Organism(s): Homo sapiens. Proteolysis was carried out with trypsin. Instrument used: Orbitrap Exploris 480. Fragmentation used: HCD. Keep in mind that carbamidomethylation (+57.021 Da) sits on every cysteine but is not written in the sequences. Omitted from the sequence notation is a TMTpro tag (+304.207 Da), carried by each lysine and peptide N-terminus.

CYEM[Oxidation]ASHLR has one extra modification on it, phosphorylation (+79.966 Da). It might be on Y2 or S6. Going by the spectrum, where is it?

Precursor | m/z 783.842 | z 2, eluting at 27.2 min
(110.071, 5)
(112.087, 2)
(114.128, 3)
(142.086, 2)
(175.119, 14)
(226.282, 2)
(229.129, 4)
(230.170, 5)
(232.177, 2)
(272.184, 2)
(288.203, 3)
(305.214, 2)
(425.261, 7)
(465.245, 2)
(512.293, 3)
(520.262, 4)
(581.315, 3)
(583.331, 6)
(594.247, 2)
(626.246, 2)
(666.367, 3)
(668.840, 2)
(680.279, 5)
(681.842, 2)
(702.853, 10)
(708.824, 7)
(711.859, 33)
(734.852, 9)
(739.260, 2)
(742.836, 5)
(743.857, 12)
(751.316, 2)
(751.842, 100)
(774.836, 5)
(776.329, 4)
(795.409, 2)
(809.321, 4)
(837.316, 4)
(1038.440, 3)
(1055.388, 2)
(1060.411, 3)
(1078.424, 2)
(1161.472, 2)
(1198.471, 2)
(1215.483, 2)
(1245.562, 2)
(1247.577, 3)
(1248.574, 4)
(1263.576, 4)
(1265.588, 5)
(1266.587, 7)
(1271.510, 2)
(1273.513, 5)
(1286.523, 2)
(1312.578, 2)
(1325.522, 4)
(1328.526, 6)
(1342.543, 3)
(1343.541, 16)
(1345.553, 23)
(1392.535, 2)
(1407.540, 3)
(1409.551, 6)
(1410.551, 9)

Ion(s) y4 at 512.293, y5 at 583.331 and b3 at 837.316: match for Y2, no match for S6. Modified at Y2: CY[Phospho]EM[Oxidation]ASHLR.

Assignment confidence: confident, 99%
Assigned peaks: 110.071 immonium H, 112.087 immonium R-NH3, 175.119 y1, 288.203 y2, 305.214 cleaved tag, 425.261 y3, 465.245 b1, 512.293 y4, 583.331 y5, 666.367 y6-CH4SO, 680.279 a2, 734.852 precursor-H3PO4^2, 751.842 precursor-CH4SO^2, 774.836 precursor-H2O^2, 795.409 y7-CH4SO, 809.321 a3, 837.316 b3, 1038.440 y8-CH4SO, 1055.388 b5, 1078.424 b6-CH4SO, 1215.483 b7-CH4SO